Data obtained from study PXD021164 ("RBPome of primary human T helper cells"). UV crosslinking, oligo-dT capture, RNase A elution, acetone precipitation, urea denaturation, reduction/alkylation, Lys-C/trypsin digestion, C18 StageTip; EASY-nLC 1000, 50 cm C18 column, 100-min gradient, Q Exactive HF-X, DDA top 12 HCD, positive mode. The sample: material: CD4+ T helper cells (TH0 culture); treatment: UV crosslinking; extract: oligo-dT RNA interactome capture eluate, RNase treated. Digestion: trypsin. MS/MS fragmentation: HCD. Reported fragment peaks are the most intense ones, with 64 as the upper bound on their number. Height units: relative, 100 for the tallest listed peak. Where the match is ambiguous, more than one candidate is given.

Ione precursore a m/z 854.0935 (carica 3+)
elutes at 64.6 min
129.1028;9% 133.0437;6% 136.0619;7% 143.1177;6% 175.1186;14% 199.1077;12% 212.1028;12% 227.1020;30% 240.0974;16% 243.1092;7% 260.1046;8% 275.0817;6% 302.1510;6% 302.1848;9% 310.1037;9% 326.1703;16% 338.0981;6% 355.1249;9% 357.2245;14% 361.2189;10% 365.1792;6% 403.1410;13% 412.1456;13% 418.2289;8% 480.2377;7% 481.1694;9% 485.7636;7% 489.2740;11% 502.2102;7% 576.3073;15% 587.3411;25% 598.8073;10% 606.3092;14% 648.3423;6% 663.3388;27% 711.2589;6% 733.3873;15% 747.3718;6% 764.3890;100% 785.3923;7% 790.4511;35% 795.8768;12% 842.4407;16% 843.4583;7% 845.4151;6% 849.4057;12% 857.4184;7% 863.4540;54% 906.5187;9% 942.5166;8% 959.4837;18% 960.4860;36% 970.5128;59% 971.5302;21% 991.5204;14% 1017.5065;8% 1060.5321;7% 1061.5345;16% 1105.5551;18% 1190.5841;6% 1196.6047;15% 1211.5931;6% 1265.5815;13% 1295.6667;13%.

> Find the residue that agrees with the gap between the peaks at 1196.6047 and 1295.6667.
Difference 99.0620, in line with valine (V) (residue mass 99.0684).

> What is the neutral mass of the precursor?
Result 2559.259 Da; calc: (m/z − 1.00728) × 3.

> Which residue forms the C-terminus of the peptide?
That is arginine (R).

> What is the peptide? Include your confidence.
ISRPGM(ox)ALGAPEVC(cam)NQVTSSQSVR
Conf.: 0.98
Runners-up: none

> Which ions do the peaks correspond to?
175.1186 is y1, 361.2189 is y3, 489.2740 is y4, 576.3073 is y5, 663.3388 is y6, 764.3890 is y7, 863.4540 is y8, 991.5204 is y9, 1105.5551 is y10, 1265.5815 is y11, 795.8768 is y14++, 357.2245 is b3, 842.4407 is b8, 970.5128 is b10, 485.7636 is b10++, 1196.6047 is b12, 598.8073 is b12++, 1295.6667 is b13, 648.3423 is b13++, 849.4057 is b16++, 747.3718 is y7-NH3, 906.5187 is b10-CH4SO, 942.5166 is a10, 199.1077 is internal-PE-CO, 227.1020 is internal-PE, 243.1092 is internal-NQ, 260.1046 is internal-VC(cam), 275.0817 is internal-C(cam)N, 326.1703 is internal-PEV, 403.1410 is internal-C(cam)NQ, 502.2102 is internal-VC(cam)NQ, 133.0437 is imm C(cam)

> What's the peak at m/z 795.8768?
What appears at m/z 795.8768 is y14++, namely the last 14 residues (PEVCNQVTSSQSVR), charge 2+.

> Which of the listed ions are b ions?
b3, b8, b10, b12, b13 and b16.

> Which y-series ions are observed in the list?
y1, y3, y4, y5, y6, y7, y8, y9, y10, y11 and y14.